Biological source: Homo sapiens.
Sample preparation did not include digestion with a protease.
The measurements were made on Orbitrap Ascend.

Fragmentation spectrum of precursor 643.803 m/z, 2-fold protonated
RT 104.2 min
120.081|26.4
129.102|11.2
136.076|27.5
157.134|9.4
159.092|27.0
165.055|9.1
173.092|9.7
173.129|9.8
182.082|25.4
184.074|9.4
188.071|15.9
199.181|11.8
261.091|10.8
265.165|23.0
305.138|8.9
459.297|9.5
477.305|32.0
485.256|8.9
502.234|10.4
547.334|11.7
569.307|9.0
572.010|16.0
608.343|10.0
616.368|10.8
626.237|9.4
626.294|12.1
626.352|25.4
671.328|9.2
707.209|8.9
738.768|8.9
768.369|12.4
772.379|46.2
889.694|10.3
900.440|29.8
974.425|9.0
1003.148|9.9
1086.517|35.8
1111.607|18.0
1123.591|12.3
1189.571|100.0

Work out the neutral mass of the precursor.
1285.591 Da, from (m/z − 1.00728) × 2.

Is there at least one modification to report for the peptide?
Modifications to report: none.

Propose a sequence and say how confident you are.
AEWQTRWFY
P(correct): 99%

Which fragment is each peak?
- immonium F, 120.081
- immonium Y, 136.076
- immonium W, 159.092
- a2, 173.092
- y1, 182.082
- y4, 671.328
- b6, 772.379
- y6, 900.440
- y7, 1086.517

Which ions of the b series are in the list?
b6.